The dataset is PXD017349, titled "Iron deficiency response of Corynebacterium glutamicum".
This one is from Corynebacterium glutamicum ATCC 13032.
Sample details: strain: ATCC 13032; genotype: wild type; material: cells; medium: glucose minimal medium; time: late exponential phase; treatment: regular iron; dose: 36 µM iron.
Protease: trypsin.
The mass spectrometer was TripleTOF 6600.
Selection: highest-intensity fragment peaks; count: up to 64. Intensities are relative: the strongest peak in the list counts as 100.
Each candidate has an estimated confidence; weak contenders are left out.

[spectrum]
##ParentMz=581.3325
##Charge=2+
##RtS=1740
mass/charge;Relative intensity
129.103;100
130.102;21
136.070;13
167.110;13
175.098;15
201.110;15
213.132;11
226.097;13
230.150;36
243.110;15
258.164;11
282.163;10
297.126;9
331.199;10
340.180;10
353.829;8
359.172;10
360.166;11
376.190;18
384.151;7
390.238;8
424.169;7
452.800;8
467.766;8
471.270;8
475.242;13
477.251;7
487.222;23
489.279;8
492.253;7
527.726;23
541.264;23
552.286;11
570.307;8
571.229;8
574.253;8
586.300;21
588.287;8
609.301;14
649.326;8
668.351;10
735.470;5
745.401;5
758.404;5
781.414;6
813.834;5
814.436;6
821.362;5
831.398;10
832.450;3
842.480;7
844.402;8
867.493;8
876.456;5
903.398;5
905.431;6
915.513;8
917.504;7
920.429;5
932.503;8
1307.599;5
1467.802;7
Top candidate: TKTPFNQVVK
Confidence in the match: 60%
Fragment annotation:
129.103 → y1-H2O
230.150 → b2
331.199 → b3
814.436 → y7-NH3
932.503 → y8